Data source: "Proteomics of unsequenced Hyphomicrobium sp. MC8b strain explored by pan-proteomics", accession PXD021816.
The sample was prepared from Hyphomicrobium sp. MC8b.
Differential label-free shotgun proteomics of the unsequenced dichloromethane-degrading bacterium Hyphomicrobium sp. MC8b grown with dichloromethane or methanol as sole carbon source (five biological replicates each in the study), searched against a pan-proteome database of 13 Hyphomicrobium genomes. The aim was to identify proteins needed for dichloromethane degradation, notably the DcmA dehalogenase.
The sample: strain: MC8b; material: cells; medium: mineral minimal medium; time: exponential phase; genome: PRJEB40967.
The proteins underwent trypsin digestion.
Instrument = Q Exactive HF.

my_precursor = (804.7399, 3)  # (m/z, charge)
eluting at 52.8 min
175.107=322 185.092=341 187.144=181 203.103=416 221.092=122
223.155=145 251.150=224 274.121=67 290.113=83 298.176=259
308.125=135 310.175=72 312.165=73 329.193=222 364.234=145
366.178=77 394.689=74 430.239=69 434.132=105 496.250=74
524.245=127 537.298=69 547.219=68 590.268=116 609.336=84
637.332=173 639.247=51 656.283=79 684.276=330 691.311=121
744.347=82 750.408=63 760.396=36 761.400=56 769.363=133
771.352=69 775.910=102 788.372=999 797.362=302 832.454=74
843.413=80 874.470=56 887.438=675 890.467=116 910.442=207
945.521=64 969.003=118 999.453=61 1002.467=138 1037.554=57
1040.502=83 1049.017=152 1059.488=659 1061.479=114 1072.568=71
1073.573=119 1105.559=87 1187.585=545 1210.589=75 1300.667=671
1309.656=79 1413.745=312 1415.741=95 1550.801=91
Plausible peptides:
- TTIC(+57.02)GTDLHILKGDVPTC(+57.02)SPGR(+14.02) - 30%
Neutral mass: 2411.198 Da
What each peak is: {"y4+": 430.239, "y5+ +C(+57.02)": 590.268, "y6+ +T": 691.311, "y7+ +P": 788.372, "y7++": 394.689, "y8+ +V": 887.438, "y9+ +D": 1002.467, "y10+ +G": 1059.488, "y11+ +K": 1187.585, "y12+ +L": 1300.667, "y13+ +I": 1413.745, "y14+ +H": 1550.801, "y14++": 775.910, "y15++ +L": 832.454, "y18++ +GTD": 969.003, "y19++ +C(+57.02)": 1049.017, "y20++ +I": 1105.559, "b2+ +TT": 203.103, "b9+": 999.453, "y7-NH3+": 771.352, "y19-NH3++": 1040.502, "b2-H2O+": 185.092, "b3-H2O+": 298.176, "a2+": 175.107, "internal LH-CO": 223.155, "internal LH": 251.150, "internal IC(+57.02)": 274.121, "internal LHI": 364.234, "internal DLH": 366.178, "internal C(+57.02)GTD": 434.132}